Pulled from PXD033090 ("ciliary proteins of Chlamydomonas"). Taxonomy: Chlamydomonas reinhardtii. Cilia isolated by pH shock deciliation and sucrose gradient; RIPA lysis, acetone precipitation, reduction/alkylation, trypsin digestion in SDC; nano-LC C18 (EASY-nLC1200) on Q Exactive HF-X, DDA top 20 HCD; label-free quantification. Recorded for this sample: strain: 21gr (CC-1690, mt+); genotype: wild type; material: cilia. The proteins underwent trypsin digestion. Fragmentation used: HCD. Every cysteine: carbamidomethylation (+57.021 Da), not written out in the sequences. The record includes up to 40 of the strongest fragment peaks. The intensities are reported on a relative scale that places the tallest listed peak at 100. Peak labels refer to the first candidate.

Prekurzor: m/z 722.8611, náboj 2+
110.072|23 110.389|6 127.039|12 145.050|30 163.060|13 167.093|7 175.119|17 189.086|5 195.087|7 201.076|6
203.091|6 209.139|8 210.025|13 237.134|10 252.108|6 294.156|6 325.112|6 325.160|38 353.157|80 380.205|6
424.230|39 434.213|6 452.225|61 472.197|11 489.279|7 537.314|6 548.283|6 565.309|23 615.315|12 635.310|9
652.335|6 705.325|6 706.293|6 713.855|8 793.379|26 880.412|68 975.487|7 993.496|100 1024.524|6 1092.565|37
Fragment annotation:
y1 +R: 175.119
y6: 548.283
y7 +S: 635.310
y9 +AS: 793.379
y10 +S: 880.412
y11 +L: 993.496
y12 +V: 1092.565
y13^2 +H: 615.315
b4: 353.157
b5 +V: 452.225
b6 +L: 565.309
b7 +S: 652.335
y11-H2O: 975.487
b5-H2O: 434.213
a4: 325.160
a5: 424.230
a6: 537.314
parent-H2O^2: 713.855
internal GH-CO: 167.093
internal GH: 195.087
internal HV-CO: 209.139
internal HV: 237.134
internal GGH: 252.108
internal GHV: 294.156
Imm-H: 110.072
What it could be:
1. TGGHVLSASSGTGASR [99%]
Precursor mass error: +0.7 ppm; Bond coverage: 8 of 15; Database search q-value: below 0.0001; Residues whose order the peaks leave open: T1-G3, A8-S9, G11-S15